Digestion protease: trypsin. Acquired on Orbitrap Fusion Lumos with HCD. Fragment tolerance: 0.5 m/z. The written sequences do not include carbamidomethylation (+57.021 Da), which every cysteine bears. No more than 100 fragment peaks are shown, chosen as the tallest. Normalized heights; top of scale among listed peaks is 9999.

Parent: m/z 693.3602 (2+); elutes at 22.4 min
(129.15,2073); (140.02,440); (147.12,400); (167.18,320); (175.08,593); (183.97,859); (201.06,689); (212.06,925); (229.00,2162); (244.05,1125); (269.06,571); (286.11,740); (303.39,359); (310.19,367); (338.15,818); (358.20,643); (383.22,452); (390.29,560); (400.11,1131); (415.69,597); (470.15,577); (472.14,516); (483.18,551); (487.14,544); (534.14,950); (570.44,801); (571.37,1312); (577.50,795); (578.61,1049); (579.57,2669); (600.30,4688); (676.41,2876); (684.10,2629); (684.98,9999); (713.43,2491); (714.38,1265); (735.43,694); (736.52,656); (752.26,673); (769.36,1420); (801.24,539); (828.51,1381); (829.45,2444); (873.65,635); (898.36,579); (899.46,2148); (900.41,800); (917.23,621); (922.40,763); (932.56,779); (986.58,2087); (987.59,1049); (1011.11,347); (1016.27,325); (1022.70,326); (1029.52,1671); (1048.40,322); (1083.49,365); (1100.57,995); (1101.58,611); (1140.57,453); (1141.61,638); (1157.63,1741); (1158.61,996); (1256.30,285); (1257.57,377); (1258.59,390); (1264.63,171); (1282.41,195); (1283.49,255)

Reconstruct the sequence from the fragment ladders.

The uncharged mass of the precursor at m/z 693.3602 (2+) is 1384.706 Da.

y series, read from the C-terminus, starting from water plus a proton (19.018):
y1 147.12: +128.10 = K/Q
y3 390.29: +243.17 = a gap (could be D + K/Q, or E + N, or G + W, or R + S, in either order)
y5 600.30: +210.01 = a gap (could be L/I + P, in either order)
y6 713.43: +113.13 = L/I
y7 828.51: +115.08 = D
y8 899.46: +70.95 = A
y9 986.58: +87.12 = S
y10 1100.57: +113.99 = N
y11 1157.63: +57.06 = G
Step from the final y ion to the whole peptide (MH+): 228.08 = a gap (could be D + L/I, or E + V, or M + P, or N + N, in either order)

b ladder (N-terminus first), start = proton (1.007):
b2 229.00: +227.99 = a gap (could be D + L/I, or E + V, or M + P, or N + N, in either order)
b4 400.11: +171.11 = a gap (could be G + N, in either order)
b5 487.14: +87.03 = S

These singly charged ions give only part of the sequence: {227.99}GNSADL{210.01}{243.17}(K/Q). Any L could be I.

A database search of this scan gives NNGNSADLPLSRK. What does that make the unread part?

The gap of 227.99 is NN, calculated 228.086.
The gap of 210.01 is PL, calculated 210.137.
The gap of 243.17 is SR, calculated 243.133.
Calculated mass 1384.706 Da; observed 1384.706 Da.

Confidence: 0.99
Ion assignments:
600.30  y5
579.57  y11++
684.10  p-H2O++
713.43  y6
229.00  b2
899.46  y8
986.58  y9
129.15  y1-H2O
1157.63  y11
769.36  b8-NH3
828.51  y7
714.38  y6 M+1
400.11  b4
987.59  y9 M+1
1158.61  y11 M+1
1100.57  y10
212.06  b2-NH3
570.44  y11-H2O++
900.41  y8 M+1
201.06  a2
1101.58  y10 M+1
470.15  b5-NH3
269.06  b3-NH3
390.29  y3
487.14  b5
1140.57  y11-NH3
383.22  b4-NH3
147.12  y1